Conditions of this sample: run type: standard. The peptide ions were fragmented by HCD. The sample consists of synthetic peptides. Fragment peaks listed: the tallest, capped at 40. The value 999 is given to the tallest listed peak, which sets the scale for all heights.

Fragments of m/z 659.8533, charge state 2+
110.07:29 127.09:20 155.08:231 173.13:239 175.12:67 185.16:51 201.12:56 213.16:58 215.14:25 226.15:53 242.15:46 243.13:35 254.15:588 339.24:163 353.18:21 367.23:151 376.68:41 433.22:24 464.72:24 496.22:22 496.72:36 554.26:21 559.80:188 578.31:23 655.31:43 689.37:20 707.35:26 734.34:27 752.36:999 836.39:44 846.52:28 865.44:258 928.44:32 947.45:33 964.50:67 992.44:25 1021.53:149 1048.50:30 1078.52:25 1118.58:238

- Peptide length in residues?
  Its length is 12 residues.

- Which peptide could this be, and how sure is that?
  TVPGVLPTYSER
How sure: 0.99

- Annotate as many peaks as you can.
  y1 175.12 | y4 554.26 | y5 655.31 | y6 752.36 | y6^2+ 376.68 | y7 865.44 | y7^2+ 433.22 | y9 1021.53 | y10 1118.58 | y10^2+ 559.80 | b2 201.12 | y6-H2O 734.34 | a2 173.13 | internal-PG-CO 127.09 | internal-PG 155.08 | internal-VL-CO 185.16 | internal-VL 213.16 | internal-VPG 254.15 | internal-PGVL 367.23

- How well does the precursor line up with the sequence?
  The expected m/z is 659.8537, making the error -0.6 ppm.

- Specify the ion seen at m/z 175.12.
  Assignment for m/z 175.12: y1, i.e. the last residue (R), charge 1+.

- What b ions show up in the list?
  b2.